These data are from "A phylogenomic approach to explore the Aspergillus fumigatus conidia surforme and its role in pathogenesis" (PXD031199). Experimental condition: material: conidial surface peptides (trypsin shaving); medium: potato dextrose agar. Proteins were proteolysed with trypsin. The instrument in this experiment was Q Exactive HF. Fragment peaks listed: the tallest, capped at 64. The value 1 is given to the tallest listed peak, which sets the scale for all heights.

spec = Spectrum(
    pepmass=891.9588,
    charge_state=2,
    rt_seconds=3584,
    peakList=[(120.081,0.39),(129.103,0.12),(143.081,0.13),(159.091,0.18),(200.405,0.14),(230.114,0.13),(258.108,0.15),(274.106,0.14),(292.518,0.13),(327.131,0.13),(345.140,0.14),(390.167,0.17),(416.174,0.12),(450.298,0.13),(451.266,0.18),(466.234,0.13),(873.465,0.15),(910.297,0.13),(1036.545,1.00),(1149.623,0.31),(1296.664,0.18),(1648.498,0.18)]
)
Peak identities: 120.081 (F immonium), 143.081 (b2), 230.114 (a3), 258.108 (b3), 327.131 (b4-H2O), 345.140 (b4), 390.167 (int(PYE)), 416.174 (b5), 451.266 (y3), 1036.545 (y8), 1149.623 (y9)
ID: AADSAAFIPVPYEIRY - 90%
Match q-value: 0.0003
Neutral mass: 1781.903 Da